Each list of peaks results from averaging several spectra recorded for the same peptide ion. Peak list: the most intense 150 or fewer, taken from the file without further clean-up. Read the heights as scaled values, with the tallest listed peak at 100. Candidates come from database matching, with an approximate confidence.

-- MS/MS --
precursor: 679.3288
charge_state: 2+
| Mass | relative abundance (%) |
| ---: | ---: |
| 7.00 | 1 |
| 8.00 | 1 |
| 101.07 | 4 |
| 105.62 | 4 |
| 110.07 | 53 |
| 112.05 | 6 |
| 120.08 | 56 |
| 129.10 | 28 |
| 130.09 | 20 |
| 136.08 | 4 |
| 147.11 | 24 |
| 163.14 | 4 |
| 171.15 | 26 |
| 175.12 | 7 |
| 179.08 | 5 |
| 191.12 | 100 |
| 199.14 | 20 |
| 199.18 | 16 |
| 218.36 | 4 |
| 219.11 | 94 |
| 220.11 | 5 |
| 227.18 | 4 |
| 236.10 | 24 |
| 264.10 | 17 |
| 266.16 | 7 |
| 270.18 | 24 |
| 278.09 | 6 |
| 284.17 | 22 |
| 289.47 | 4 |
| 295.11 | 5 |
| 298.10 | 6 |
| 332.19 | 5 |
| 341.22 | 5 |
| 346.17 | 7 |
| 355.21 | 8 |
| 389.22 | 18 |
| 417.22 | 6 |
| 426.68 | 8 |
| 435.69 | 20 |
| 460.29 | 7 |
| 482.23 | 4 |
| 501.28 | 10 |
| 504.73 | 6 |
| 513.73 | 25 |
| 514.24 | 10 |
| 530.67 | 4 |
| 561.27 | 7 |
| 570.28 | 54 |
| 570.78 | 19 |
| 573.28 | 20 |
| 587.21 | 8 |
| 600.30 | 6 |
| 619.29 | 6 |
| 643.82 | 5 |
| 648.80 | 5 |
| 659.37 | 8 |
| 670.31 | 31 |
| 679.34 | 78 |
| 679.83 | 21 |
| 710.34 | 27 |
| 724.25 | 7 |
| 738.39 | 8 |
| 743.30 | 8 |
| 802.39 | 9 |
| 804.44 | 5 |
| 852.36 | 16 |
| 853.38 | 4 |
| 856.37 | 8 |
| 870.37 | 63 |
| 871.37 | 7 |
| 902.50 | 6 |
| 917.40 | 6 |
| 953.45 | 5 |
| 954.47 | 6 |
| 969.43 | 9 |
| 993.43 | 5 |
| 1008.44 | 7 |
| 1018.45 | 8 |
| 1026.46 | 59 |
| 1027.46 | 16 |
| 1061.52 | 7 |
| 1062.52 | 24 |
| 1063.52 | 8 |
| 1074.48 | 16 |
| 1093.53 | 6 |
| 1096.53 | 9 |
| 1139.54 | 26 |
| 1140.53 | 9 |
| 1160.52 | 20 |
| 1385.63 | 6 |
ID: AFLGVC[+57.0215]HSMAHK [near certain, 99%]
Matched intensity: 62%
Bonds covered: 9 of 11
From protein: Bifunctional aldehyde-alcohol dehydrogenase AdhE (adhE, P0A9Q7)
Protein positions: 717-728
Peak labels:
a2	191.12
b2	219.11
y7	870.37
y9	1026.46
Imm-F	120.08
y10^2	570.28
Imm-H	110.07
y1-H2O	129.10
y6	710.34
y10	1139.54
y9^2	513.73
int(LGV)	270.18
y1	147.11
y2	284.17
y5	573.28
y7^2	435.69
y1-NH3	130.09
y10^2+i	570.78
b4	389.22
b10	1074.48
y7-H2O	852.36
y9+i	1027.46
y9^2+i	514.24
y8	969.43
y10+i	1140.53
y3	355.21
y7-H2O^2	426.68
y10-H2O^2	561.27
y7+i	871.37
y2-H2O	266.16
y9-H2O^2	504.73
int(C[+57.0215]H)	298.10
b2+i	220.11
b3	332.19
y7-H2O+i	853.38

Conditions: The biological source of the sample is Escherichia coli. Fragmentation: HCD.